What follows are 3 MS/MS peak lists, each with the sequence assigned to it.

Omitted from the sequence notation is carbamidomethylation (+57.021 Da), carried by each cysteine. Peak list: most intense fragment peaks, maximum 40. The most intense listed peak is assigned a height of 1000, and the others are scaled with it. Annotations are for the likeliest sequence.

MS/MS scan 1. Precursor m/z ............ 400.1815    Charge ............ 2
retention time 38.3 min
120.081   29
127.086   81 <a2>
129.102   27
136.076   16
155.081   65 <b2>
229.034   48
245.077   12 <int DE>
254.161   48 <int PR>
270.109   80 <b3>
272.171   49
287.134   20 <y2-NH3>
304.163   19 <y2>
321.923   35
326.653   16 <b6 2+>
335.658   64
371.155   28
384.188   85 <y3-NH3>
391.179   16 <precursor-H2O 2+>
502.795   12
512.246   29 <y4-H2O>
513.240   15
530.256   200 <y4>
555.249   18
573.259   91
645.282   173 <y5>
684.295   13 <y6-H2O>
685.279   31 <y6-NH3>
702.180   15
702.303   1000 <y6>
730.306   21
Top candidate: PGDEPRE (95%)

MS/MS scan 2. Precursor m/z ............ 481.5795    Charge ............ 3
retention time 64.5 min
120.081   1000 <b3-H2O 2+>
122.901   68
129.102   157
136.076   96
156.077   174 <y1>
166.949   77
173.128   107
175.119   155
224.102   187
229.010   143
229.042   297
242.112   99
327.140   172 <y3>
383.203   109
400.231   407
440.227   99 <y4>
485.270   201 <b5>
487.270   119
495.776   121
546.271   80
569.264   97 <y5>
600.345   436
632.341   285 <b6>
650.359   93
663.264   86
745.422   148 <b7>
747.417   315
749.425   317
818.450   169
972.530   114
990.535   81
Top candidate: KAGQ(+0.98)VFLEELGNH (95%)

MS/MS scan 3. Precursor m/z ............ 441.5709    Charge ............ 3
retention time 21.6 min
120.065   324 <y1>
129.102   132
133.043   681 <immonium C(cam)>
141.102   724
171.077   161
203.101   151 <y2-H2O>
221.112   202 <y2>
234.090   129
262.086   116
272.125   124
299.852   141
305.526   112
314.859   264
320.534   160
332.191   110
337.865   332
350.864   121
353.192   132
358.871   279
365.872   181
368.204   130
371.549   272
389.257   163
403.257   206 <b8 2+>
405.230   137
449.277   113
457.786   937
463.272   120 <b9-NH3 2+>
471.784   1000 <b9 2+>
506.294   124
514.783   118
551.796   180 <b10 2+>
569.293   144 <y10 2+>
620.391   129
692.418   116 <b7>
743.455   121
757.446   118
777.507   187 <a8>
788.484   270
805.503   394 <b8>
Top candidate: GKRPPGVLHCTT (90%)

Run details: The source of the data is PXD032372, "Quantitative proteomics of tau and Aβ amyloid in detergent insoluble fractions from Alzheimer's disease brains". The sample was taken from Homo sapiens. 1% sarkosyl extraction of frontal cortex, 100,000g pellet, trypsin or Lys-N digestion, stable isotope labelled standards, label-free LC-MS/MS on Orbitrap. Cleaved with Lys-N. Data were collected with HCD fragmentation on Orbitrap Eclipse.